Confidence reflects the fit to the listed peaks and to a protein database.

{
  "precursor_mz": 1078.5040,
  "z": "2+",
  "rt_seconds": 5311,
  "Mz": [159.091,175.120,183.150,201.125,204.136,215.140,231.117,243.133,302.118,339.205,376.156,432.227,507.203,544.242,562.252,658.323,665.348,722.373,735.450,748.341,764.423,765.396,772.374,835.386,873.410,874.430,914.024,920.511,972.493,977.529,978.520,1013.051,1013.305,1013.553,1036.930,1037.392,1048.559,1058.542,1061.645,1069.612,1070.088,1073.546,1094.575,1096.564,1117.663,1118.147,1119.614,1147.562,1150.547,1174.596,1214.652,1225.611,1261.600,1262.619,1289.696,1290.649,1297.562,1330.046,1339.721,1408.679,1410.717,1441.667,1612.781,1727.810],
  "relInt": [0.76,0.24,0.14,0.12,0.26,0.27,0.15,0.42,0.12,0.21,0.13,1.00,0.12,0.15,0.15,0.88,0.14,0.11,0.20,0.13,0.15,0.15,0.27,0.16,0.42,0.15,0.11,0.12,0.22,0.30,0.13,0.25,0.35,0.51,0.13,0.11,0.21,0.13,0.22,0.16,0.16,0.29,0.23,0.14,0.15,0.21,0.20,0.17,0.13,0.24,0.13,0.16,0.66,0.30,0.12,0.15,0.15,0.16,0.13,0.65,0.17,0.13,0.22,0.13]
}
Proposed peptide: LEWDGFFSTTVTNPEPMGK, 99%
Modified residues: none; Explained intensity: 48%; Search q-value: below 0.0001; Protein's organism: Homo sapiens; Residues the ladder does not order: L1-E2, G5-F6, P14-E15, P16-M17, G18-K19
Matched peaks: 159.091 = imm W, 201.125 = int. TV, 204.136 = y2+, 215.140 = a2+, 243.133 = b2+, 302.118 = int. WD, 432.227 = y4+, 544.242 = b4+, 658.323 = y6+, 748.341 = b6+, 772.374 = y7+, 873.410 = y8+, 972.493 = y9+, 1073.546 = y10+, 1174.596 = y11+, 1261.600 = y12+, 1408.679 = y13+, 1612.781 = y15+, 1727.810 = y16+

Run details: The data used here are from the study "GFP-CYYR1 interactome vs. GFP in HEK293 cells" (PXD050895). The sample comes from Homo sapiens. The sample: strain: HEK293; material: cell lysate; extract: GFP-Trap affinity pull-down. Digestion enzyme: trypsin. Which instrument and fragmentation? Q Exactive HF-X and HCD.